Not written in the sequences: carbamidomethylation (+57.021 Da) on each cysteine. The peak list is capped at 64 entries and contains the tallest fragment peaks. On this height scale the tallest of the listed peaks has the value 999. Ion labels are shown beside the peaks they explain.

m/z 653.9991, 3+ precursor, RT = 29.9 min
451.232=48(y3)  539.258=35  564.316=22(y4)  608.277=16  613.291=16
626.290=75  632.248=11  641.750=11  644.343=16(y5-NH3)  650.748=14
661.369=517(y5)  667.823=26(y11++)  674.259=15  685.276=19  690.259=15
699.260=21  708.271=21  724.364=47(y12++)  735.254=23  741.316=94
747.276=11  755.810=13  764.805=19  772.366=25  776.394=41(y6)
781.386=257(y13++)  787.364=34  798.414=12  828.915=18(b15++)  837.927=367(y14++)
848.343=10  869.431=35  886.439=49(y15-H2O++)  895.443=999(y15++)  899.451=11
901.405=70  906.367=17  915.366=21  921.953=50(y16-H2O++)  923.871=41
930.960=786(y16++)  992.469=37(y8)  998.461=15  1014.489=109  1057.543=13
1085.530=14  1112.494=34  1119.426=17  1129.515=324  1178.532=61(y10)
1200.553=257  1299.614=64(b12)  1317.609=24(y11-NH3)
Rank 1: VADINLRGESEDPIFER 0.99
Modifications: none
Calculated mass: 1958.9698 Da
Share of listed intensity explained: 70%
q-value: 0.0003
Neutral mass: 1958.975 Da

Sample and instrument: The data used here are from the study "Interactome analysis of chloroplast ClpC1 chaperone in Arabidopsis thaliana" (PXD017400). Organism: Arabidopsis thaliana. The sample: material: rosette leaf, StrepTactin affinity eluate. For digestion, trypsin was used. Recorded on Q Exactive.